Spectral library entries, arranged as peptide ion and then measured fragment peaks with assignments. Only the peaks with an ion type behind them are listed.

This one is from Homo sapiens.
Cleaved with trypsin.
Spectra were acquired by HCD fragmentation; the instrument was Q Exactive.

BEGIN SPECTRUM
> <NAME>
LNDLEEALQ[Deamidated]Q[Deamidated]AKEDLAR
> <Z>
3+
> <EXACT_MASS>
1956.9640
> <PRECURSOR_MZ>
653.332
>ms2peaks
102.055 -> I=228 <imm. E>
175.119 -> I=656 <y1+>
200.139 -> I=301 <a2+>
211.107 -> I=471 <b2-NH3+>
228.134 -> I=680 <b2+>
246.156 -> I=176 <y2+>
300.155 -> I=104 <internal DLA>
326.133 -> I=328 <b3-NH3+>
343.160 -> I=999 <b3+>
358.158 -> I=175 <internal DLE>
359.239 -> I=724 <y3+>
393.211 -> I=118 <y7-NH3++>
429.198 -> I=131 <internal EDLA>
474.267 -> I=309 <y4+>
603.309 -> I=395 <y5+>
687.355 -> I=454 <y12++>
731.399 -> I=225 <y6+>
743.366 -> I=253 <y13-NH3++>
751.871 -> I=341 <y13++>
752.377 -> I=392 <y13++ M+1>
808.415 -> I=176 <y14++>
857.422 -> I=100 <y15-NH3++>
865.934 -> I=177 <y15++>
922.940 -> I=110 <y16++>
1373.687 -> I=135 <y12+>
1374.682 -> I=156 <y12+ M+1>
END SPECTRUM
P(correct): 95%